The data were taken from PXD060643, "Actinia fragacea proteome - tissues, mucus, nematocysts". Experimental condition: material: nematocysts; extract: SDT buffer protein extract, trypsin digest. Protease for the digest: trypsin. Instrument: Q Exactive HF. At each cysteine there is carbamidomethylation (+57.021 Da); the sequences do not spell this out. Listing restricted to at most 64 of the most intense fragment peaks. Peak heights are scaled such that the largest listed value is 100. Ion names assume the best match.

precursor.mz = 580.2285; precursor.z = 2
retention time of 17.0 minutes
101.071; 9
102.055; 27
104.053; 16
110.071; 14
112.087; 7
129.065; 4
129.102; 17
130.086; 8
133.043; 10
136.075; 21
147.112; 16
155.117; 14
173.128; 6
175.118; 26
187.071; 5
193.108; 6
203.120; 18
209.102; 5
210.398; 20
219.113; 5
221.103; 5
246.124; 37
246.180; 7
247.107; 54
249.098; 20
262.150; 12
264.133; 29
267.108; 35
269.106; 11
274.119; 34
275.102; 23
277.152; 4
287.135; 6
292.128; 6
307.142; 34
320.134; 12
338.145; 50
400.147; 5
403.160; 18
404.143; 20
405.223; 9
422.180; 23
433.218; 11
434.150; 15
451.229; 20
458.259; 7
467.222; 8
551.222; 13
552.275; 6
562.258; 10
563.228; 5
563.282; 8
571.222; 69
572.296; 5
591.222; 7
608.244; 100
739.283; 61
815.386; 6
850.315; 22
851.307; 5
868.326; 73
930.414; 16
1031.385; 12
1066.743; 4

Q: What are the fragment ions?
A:
* 175.118 = y1
* 262.150 = y2
* 422.180 = y3
* 551.222 = y4
* 608.244 = y5
* 739.283 = y6
* 868.326 = y7
* 1031.385 = y8
* 292.128 = b2
* 267.108 = y4-H2O++
* 850.315 = y7-H2O
* 851.307 = y7-NH3
* 274.119 = b2-H2O
* 275.102 = b2-NH3
* 403.160 = b3-H2O
* 404.143 = b3-NH3
* 591.222 = b5-H2O
* 101.071 = a1
* 264.133 = a2
* 571.222 = parent-H2O++
* 187.071 = int(GE)
* 102.055 = immonium E
* 104.053 = immonium M
* 112.087 = immonium R-NH3
* 133.043 = immonium C(cam)
* 136.075 = immonium Y

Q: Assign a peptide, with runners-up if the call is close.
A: QYEMGECSR
Confidence in the match: 99%

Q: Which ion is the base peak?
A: Assignment for m/z 608.244: y5, i.e. the last 5 residues (GECSR), charge 1+.

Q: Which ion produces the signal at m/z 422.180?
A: You are looking at y3 at m/z 422.180, which corresponds to the last 3 residues (CSR), charge 1+.

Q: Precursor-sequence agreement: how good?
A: The m/z should be 580.2290 in theory, so the error is -0.8 ppm.